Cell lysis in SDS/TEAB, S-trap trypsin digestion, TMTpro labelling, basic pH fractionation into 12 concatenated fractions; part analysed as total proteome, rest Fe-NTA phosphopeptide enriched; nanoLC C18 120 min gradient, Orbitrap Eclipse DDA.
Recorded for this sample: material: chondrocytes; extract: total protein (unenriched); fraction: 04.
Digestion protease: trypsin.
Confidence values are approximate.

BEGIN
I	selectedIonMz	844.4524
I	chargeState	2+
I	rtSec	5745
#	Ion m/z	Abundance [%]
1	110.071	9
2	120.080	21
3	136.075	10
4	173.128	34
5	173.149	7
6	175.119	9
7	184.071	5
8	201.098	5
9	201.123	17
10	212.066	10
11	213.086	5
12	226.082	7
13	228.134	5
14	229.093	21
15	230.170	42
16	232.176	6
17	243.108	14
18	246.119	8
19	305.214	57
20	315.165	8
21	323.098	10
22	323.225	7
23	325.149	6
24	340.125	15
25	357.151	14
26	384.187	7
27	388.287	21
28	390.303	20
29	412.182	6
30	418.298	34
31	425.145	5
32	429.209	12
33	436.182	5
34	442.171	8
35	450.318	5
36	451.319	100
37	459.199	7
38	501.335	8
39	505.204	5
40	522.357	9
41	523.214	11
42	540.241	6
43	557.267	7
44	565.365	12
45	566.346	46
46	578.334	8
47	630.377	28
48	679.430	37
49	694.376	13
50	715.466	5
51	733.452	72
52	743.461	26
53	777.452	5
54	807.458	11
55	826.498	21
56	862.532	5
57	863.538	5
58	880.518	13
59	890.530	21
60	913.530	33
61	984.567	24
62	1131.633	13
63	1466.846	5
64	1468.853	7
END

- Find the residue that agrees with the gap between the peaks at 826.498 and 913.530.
  Peak-to-peak difference 87.032; matches serine (S), residue mass 87.032.

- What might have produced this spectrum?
  SLNNQFASFIDK[+304.2071], probability 99%

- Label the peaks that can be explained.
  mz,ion
451.32,y1+ +K[+304.2071]
566.35,y2+ +D
679.43,y3+ +I
826.50,y4+ +F
913.53,y5+ +S
984.57,y6+ +A
1131.63,y7+ +F
201.12,b2+ +SL
315.17,b3+ +N
429.21,b4+ +N
557.27,b5+ +Q
412.18,b4-NH3+
540.24,b5-NH3+
173.13,a2+
357.15,internal-NNQ
120.08,F immonium
305.21,cleaved tag

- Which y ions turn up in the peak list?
  y1, y2, y3, y4, y5, y6 and y7.

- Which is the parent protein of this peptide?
  Keratin, type II cytoskeletal 1 (KRT1, P04264, Homo sapiens), residues 186 to 197 (not unique: other genes encoding it, 1).

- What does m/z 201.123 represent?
  At m/z 201.123: b2+, corresponding to the first 2 residues (SL), charge 1+.